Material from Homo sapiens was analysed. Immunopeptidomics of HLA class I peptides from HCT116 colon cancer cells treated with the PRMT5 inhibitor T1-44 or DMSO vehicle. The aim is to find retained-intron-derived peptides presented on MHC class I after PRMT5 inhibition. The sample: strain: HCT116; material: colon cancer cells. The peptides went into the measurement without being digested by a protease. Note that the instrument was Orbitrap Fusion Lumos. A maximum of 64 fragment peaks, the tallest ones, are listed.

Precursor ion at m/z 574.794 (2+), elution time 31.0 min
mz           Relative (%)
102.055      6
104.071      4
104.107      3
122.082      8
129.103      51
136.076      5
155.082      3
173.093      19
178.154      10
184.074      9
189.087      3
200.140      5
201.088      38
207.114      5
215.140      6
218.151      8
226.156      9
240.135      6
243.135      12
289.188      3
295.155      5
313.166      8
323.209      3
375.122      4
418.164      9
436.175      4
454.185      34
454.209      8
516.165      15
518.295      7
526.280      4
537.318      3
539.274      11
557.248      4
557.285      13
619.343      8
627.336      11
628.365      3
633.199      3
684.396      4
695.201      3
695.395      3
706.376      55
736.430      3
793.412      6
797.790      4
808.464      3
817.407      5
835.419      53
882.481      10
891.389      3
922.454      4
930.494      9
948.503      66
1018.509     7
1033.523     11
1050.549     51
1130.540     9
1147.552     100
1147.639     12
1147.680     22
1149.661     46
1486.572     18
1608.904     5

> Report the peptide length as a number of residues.
Residues: 11.

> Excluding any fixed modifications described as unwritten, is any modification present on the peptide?
Nope.

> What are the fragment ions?
102.055 (immonium E), 173.093 (a2), 200.140 (y2-H2O), 201.088 (b2), 218.151 (y2), 289.188 (y3), 518.295 (y5), 539.274 (y10^2+), 619.343 (y6), 706.376 (y7), 817.407 (y8-H2O), 835.419 (y8), 930.494 (y9-H2O), 948.503 (y9)

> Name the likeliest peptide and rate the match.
{"AELESTTQAKA": "99%"}

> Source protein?
Spectrin beta chain, non-erythrocytic 4 (SPTBN4, Q9H254), residues 1393 to 1403.

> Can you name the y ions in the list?
y2, y3, y5, y6, y7, y8, y9 and y10.

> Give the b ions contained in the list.
b2.

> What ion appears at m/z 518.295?
Identity of m/z 518.295: y5 - the last 5 residues (TQAKA), charge 1+.